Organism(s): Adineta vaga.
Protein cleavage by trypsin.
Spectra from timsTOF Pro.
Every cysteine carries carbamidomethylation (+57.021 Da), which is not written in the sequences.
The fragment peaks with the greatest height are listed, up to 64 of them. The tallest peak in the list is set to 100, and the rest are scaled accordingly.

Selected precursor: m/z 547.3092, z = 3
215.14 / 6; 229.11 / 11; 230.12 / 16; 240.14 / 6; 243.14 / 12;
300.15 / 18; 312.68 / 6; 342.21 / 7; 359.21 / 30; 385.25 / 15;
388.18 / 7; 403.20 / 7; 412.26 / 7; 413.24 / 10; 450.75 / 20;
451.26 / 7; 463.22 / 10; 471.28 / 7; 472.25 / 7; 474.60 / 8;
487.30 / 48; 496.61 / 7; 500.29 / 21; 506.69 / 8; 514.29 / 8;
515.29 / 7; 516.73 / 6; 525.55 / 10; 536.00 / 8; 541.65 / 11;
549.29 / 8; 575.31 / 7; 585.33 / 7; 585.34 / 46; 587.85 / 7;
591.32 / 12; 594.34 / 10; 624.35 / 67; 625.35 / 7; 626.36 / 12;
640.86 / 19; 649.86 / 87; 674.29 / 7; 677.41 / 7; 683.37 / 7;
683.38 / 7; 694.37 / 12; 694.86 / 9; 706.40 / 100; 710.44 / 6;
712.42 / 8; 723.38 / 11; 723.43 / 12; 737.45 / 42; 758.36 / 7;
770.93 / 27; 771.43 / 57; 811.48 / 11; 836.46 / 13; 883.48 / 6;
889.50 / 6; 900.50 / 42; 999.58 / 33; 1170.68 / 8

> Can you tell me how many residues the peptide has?
Residues: 14.

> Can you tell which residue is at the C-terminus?
Arginine (R).

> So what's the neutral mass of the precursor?
1638.906 Da = 3 × (m/z − 1.00728).

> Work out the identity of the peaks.
359.21 = y3 +PSR, 487.30 = y4 +K, 624.35 = y5 +H, 312.68 = y5²⁺, 737.45 = y6 +L, 900.50 = y7 +Y, 450.75 = y7²⁺, 999.58 = y8 +V, 500.29 = y8²⁺, 585.34 = y10²⁺ +GI, 649.86 = y11²⁺ +E, 706.40 = y12²⁺ +I, 770.93 = y13²⁺ +E, 514.29 = y13³⁺, 229.11 = b2 +VE, 342.21 = b3 +I, 883.48 = y7-NH3, 640.86 = y11-H2O²⁺, 215.14 = internal EI-CO, 243.14 = internal EI, 300.15 = internal IEG, 413.24 = internal IEGI

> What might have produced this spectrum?
VEIEGIVYLHKPSR
ID confidence: 0.99
Next best: none